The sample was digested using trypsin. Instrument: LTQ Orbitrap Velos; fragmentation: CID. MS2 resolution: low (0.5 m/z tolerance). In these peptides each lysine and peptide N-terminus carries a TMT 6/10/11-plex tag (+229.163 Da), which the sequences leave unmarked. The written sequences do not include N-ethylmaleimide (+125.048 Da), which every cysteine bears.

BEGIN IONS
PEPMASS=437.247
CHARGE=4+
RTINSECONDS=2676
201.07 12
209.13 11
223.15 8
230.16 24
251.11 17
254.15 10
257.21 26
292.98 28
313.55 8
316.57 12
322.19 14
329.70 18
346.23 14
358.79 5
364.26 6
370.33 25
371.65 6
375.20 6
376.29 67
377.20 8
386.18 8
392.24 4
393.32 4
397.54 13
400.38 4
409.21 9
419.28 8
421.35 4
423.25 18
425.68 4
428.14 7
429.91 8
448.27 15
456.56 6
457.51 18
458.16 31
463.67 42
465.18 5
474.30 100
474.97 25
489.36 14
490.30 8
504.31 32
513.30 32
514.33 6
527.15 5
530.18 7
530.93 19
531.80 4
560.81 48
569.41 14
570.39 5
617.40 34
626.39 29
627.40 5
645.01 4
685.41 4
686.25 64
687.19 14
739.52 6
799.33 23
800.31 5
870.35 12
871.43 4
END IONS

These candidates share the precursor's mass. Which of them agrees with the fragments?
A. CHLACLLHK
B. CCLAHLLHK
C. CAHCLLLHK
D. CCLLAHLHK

Candidate B.

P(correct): 99%
Peak annotations: y2^2 257.21 | y5^3 292.98 | y4^2 370.33 | y1 376.29 | y1 isotope 377.20 | b1 458.16 | y6^2 474.30 | b5^2 504.31 | y2 513.30 | y2 isotope 514.33 | y7^2 530.93 | b6^2 560.81 | b7^2 617.40 | y3 626.39 | y3 isotope 627.40 | y8^2 645.01 | b2 686.25 | b2 isotope 687.19 | y4 739.52 | b3 799.33 | b3 isotope 800.31 | b4 870.35 | b4 isotope 871.43